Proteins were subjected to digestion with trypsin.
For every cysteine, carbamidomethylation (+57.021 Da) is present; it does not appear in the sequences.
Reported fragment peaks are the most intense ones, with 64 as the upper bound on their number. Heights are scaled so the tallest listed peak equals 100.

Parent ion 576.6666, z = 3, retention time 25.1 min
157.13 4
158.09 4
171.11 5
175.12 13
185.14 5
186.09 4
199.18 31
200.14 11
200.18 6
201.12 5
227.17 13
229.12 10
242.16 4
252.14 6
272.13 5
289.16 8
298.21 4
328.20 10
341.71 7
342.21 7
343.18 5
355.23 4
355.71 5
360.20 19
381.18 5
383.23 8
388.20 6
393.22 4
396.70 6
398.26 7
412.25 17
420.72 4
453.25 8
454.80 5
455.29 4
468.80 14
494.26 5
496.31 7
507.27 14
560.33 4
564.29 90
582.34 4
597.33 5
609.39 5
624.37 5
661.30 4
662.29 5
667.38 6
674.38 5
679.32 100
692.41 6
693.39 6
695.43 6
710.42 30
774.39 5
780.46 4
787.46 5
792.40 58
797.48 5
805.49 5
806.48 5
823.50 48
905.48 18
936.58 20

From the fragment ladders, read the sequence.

Since the precursor at m/z 576.6666 has charge 3+, its neutral mass is 1726.978 Da.

y series | from C-terminus | start H2O + H+ (19.018):
y1 175.12: +156.10 = R
y2 289.16: +114.04 = N
y3 360.20: +71.04 = A
y4 507.27: +147.07 = F
y5 564.29: +57.02 = G
y6 679.32: +115.03 = D
y7 792.40: +113.08 = L/I
y8 905.48: +113.08 = L/I
Mass difference, last y ion to MH+: 822.51 = residues left unassigned

b fragments, read from the N-terminus, starting with one proton (1.007):
b2 200.14: +199.13 = tentatively A + K, order unknown
b3 328.20: +128.06 = Q
b(n) 597.33: +269.13 = residues left unassigned
b(n) 710.42: +113.09 = L/I
b(n) 823.50: +113.08 = L/I
b(n) 936.58: +113.08 = L/I

The steps fix {199.13}Q{269.13}LLLLDGFANR, where a mass stands for residues that they leave open. Any L could be I.

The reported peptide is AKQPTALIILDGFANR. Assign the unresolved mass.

199.13 = AK (calculated 199.132)
269.13 = PTA (calculated 269.138)
Total: 1726.973 Da calculated, 1726.978 Da from the precursor.

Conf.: 99%
Explained peaks: y1 at 175.12, y2 at 289.16, y3 at 360.20, y4 at 507.27, y5 at 564.29, y6 at 679.32, y7 at 792.40, y7 2+ at 396.70, y8 at 905.48, y8 2+ at 453.25, b2 at 200.14, b3 at 328.20, b6 at 597.33, b7 at 710.42, b7 2+ at 355.71, b8 at 823.50, b8 2+ at 412.25, b9 at 936.58, b9 2+ at 468.80, y1-NH3 at 158.09, y2-NH3 at 272.13, y6-H2O at 661.30, y6-NH3 at 662.29, y7-H2O at 774.39, b7-H2O at 692.41, b7-NH3 at 693.39, b8-H2O at 805.49, b8-NH3 at 806.48, AN internal at 186.09, LI-CO internal at 199.18, LD-CO internal at 201.12, LI internal at 227.17, LD internal at 229.12, ALI internal at 298.21, IILD internal at 455.29, PTALI internal at 496.31, PTALII internal at 609.39